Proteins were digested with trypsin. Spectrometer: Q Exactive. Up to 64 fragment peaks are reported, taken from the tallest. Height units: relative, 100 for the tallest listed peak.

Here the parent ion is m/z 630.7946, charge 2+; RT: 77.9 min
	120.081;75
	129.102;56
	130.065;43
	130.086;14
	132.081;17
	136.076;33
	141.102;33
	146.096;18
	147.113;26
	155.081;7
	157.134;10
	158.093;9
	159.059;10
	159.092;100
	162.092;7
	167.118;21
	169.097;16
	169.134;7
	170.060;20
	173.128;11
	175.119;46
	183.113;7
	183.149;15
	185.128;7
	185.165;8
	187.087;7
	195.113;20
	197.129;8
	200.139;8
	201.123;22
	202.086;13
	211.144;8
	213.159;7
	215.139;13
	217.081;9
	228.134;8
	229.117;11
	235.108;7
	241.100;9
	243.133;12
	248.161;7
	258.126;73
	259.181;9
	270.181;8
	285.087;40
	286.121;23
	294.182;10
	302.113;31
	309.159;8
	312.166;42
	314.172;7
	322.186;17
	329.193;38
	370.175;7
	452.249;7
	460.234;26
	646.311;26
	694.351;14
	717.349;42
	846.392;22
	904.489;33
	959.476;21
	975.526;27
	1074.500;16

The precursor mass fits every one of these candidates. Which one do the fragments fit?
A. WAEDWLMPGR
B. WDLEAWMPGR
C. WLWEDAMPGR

Select B (WDLEAWMPGR).

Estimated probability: 0.99
What each peak is:
ion	m/z
y1-NH3+	158.093
imm. W	159.092
y1+	175.119
MPG internal	286.121
b2+	302.113
y3-NH3+	312.166
LEA internal	314.172
y3+	329.193
y4+	460.234
y5+	646.311
y6+	717.349
y7+	846.392
y8+	959.476
y9+	1074.500